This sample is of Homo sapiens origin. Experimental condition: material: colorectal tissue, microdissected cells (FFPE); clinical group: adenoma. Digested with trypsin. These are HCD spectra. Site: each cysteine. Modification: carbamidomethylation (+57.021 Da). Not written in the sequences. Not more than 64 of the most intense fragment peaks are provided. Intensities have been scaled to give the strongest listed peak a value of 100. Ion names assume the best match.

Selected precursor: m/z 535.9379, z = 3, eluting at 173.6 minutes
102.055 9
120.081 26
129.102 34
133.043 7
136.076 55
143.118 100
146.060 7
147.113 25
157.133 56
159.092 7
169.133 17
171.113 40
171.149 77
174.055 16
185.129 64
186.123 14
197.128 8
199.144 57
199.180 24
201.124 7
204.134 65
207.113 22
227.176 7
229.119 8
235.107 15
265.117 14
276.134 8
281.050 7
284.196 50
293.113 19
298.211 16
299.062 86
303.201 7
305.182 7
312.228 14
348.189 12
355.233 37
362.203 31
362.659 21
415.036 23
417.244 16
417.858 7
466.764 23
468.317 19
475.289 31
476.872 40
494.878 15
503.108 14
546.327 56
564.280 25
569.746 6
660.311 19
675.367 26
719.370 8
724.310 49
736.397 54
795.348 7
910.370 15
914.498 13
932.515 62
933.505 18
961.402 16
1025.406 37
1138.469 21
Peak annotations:
mz,ion
147.113,y1
204.134,y2
303.201,y3
417.244,y4
564.280,y5
724.310,y6
362.659,y6++
795.348,y7
910.370,y8
1025.406,y9
569.746,y10++
171.113,b2
284.196,b3
355.233,b4
468.317,b5
129.102,y1-H2O
186.123,y2-H2O
660.311,y6-CH4SO
961.402,y9-CH4SO
143.118,a2
298.211,internal-IIA
133.043,imm C(cam)
Peptide call: GIIAILDDACM(+15.99)NVGK
Match confidence: 99%
Elemental formula: C67H116N18O23S2 | Calculated monoisotopic mass: 1604.7902 Da | Error: +1.0 ppm | Cleavages seen: 13 of 14 | Protein match: Unconventional myosin-Id (MYO1D, O94832) | Taxon: Homo sapiens